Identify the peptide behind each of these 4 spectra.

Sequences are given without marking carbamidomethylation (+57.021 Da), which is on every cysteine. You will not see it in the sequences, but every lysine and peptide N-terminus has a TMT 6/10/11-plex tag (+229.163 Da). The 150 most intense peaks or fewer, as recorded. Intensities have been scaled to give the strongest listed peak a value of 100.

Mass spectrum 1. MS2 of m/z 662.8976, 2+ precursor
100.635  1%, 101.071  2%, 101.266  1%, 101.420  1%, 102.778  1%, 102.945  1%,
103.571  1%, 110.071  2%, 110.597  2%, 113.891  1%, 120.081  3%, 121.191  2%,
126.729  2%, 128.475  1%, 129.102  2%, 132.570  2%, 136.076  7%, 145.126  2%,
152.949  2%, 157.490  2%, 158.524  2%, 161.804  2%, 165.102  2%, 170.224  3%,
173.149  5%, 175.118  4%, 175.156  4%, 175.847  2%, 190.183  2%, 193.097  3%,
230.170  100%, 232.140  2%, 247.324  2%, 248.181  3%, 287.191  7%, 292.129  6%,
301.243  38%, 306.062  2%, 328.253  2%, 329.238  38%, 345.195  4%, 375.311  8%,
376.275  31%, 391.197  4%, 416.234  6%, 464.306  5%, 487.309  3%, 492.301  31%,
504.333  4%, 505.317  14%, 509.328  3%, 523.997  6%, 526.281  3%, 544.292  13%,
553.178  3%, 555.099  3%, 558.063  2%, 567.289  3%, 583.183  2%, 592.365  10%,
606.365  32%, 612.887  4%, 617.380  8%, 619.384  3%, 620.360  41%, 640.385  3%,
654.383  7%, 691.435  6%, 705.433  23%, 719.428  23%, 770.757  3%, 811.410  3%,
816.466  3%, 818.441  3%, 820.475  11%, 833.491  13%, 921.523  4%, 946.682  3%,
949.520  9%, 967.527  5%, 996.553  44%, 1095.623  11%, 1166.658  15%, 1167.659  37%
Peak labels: [(101.071, "immonium Q"), (136.076, "immonium Y"), (230.170, "cleaved tag"), (292.129, "internal YQ"), (301.243, "a1"), (329.238, "b1"), (376.275, "y1"), (391.197, "internal YQV"), (464.306, "a2"), (487.309, "y2-H2O"), (492.301, "b2"), (505.317, "y2"), (592.365, "a3"), (606.365, "y3"), (620.360, "b3"), (654.383, "prec-NH3++"), (691.435, "a4"), (705.433, "y4"), (719.428, "b4"), (816.466, "y5-NH3"), (820.475, "b5"), (833.491, "y5"), (921.523, "a6"), (949.520, "b6"), (996.553, "y6")]
Proposed peptide: VYQVTEK
Reliability: 0.99

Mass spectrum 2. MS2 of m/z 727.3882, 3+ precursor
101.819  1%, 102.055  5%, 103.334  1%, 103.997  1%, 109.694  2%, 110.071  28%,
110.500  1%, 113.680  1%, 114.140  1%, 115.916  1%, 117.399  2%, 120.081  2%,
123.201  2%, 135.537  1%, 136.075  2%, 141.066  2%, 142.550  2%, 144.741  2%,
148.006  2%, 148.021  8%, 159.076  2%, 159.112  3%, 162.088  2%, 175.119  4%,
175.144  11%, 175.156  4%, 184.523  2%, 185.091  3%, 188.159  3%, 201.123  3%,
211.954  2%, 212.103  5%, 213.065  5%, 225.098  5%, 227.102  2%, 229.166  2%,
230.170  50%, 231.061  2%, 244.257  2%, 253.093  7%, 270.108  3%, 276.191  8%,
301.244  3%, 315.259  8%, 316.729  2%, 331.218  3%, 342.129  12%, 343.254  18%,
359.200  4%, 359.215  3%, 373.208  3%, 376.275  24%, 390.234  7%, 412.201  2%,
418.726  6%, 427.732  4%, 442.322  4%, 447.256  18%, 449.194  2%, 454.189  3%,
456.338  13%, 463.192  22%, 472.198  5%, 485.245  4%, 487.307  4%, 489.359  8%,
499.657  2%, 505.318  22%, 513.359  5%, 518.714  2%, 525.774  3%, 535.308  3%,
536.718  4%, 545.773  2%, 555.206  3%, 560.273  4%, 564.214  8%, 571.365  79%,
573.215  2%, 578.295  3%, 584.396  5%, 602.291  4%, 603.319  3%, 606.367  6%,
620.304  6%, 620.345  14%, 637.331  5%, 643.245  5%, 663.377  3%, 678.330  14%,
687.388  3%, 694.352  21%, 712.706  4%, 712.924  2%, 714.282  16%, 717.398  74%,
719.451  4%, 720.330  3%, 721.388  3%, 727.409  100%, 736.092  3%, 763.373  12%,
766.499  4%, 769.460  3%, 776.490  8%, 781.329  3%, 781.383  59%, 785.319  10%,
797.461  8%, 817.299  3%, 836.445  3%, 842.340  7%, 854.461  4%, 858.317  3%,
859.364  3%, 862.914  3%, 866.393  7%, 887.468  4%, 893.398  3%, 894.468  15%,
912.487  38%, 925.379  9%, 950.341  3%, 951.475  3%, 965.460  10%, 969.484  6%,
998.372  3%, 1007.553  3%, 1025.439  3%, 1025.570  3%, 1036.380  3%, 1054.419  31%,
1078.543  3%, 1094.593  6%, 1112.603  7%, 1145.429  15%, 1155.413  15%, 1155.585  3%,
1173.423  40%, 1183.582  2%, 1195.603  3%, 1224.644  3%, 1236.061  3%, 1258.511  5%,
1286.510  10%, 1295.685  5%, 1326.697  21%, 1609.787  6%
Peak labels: [(102.055, "immonium E"), (110.071, "immonium H"), (201.123, "internal IS"), (225.098, "internal DH-CO"), (227.102, "internal PE"), (230.170, "cleaved tag"), (253.093, "internal DH"), (315.259, "a1"), (342.129, "internal DPE"), (343.254, "b1"), (359.200, "y4++"), (376.275, "y1"), (418.726, "y5-H2O++"), (427.732, "y5++"), (456.338, "b2"), (485.245, "y6++"), (487.307, "y2-H2O"), (505.318, "y2"), (525.774, "y7-H2O++"), (571.365, "b3"), (578.295, "y8++"), (603.319, "y3-NH3"), (620.345, "y3"), (717.398, "y4"), (721.388, "prec-H2O+++"), (769.460, "a5"), (797.461, "b5"), (836.445, "y5-H2O"), (854.461, "y5"), (862.914, "y13++"), (894.468, "b6-H2O"), (912.487, "b6"), (951.475, "y6-H2O"), (969.484, "y6"), (1007.553, "b7-H2O"), (1025.570, "b7"), (1094.593, "b8-H2O"), (1112.603, "b8"), (1155.585, "y8"), (1326.697, "b10"), (1609.787, "y12")]
Proposed peptide: LLDPEDISVDHPDEK
Reliability: 0.99

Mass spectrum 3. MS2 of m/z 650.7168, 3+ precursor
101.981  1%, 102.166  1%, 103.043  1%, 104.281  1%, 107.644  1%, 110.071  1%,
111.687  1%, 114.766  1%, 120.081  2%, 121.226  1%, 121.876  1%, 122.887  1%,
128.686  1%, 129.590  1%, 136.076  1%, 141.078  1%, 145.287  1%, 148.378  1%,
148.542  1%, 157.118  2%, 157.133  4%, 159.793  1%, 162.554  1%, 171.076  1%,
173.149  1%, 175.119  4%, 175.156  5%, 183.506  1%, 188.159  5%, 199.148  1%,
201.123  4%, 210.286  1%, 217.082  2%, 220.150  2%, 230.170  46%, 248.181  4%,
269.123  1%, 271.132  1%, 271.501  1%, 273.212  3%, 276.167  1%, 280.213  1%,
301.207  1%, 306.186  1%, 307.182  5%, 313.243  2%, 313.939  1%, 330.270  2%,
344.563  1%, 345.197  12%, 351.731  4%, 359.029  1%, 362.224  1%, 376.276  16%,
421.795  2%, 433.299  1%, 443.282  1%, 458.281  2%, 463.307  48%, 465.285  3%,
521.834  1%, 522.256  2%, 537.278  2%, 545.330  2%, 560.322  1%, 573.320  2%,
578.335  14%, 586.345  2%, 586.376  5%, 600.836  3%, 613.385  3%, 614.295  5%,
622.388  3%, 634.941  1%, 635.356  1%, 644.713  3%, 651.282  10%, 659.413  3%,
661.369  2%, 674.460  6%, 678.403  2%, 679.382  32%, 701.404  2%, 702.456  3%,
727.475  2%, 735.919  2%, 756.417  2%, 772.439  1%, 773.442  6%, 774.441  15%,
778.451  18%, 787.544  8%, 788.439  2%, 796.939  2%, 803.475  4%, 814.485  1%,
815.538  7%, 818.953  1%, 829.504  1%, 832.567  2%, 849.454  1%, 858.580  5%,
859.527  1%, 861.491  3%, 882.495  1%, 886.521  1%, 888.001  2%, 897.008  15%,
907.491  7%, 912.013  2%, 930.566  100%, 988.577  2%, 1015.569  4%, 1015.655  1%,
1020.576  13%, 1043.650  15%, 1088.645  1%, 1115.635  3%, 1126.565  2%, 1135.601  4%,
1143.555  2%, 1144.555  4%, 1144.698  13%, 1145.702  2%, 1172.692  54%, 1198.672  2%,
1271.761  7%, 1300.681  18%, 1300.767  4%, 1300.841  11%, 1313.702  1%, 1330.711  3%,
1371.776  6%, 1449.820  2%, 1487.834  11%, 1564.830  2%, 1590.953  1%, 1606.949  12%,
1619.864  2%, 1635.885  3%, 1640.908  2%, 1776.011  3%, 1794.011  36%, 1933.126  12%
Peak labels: [(201.123, "internal VT"), (217.082, "internal TD"), (230.170, "cleaved tag"), (345.197, "b1"), (351.731, "b2++"), (376.276, "y1"), (463.307, "y2"), (560.322, "y3-H2O"), (578.335, "y3"), (586.376, "internal KLD"), (644.713, "prec-H2O+++"), (661.369, "y4-H2O"), (674.460, "a2"), (679.382, "y4"), (702.456, "b2"), (778.451, "y5"), (787.544, "a3"), (803.475, "y10++"), (815.538, "b3"), (907.491, "y6"), (930.566, "b4"), (1015.655, "a5"), (1020.576, "y7"), (1043.650, "b5"), (1135.601, "y8"), (1144.698, "a6"), (1145.702, "a6 M+1"), (1172.692, "b6"), (1271.761, "b7"), (1487.834, "b9")]
Proposed peptide: DKLDLEVTDSK
Reliability: 0.99

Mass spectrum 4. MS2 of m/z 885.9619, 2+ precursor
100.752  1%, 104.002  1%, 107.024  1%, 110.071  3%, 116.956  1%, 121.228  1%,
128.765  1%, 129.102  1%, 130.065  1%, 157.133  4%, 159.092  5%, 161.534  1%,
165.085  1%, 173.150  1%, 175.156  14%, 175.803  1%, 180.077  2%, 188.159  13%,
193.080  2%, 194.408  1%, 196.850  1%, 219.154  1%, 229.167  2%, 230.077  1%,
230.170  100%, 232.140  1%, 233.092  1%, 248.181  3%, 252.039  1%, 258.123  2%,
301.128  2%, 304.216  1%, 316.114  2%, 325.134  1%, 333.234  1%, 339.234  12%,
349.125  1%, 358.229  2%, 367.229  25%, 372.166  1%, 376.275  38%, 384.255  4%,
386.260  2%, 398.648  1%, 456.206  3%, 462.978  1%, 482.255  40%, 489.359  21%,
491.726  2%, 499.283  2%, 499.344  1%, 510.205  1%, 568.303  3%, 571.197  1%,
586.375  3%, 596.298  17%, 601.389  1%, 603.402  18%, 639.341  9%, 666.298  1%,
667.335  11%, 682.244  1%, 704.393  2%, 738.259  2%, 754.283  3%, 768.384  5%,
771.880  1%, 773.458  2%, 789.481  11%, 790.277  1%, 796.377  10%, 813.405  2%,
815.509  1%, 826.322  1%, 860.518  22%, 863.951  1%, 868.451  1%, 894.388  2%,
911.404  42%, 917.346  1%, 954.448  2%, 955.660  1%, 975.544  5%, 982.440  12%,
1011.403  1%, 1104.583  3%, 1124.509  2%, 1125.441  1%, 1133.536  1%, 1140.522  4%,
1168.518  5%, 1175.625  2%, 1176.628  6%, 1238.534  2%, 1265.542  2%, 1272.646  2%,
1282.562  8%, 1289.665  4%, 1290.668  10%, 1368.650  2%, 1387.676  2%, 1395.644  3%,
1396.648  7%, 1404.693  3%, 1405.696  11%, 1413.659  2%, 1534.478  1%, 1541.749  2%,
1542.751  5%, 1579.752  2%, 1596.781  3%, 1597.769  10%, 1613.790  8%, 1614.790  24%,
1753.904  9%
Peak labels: [(110.071, "immonium H"), (159.092, "immonium W"), (230.077, "internal DN"), (230.170, "cleaved tag"), (258.123, "internal AW"), (301.128, "internal WN"), (316.114, "internal AED"), (339.234, "a1"), (367.229, "b1"), (372.166, "internal AWN"), (376.275, "y1"), (456.206, "b6++"), (482.255, "b2"), (489.359, "y2"), (491.726, "b7++"), (568.303, "a3"), (586.375, "y3-NH3"), (596.298, "b3"), (603.402, "y3"), (639.341, "a4"), (667.335, "b4"), (768.384, "a5"), (789.481, "y4"), (796.377, "b5"), (860.518, "y5"), (911.404, "b6"), (954.448, "a7"), (975.544, "y6"), (982.440, "b7"), (1104.583, "y7"), (1140.522, "a8"), (1168.518, "b8"), (1175.625, "y8"), (1265.542, "b9-NH3"), (1272.646, "y9-NH3"), (1282.562, "b9"), (1289.665, "y9"), (1387.676, "y10-NH3"), (1395.644, "b10"), (1404.693, "y10")]
Proposed peptide: HDNAEDAWNLK
Reliability: 0.99

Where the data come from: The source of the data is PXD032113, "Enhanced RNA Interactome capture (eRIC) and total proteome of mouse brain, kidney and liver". Sample origin: Mus musculus. Ex vivo enhanced RNA interactome capture (eRIC) was used to define the RNA-bound proteomes of mouse brain, kidney and liver, comparing UV-crosslinked organ cryosections with non-crosslinked controls and with the total proteome input. Organ cryosections UV-crosslinked (254 nm) or not, lysed, poly(A) RNPs captured on LNA2.T beads and RNase-eluted; SP3 digestion, TMT10plex labelling, high-pH fractionation; nano-LC C18 on Orbitrap Fusion Lumos, positive DDA. Proteolysis: trypsin. Measurements were performed with Orbitrap Fusion Lumos as the instrument.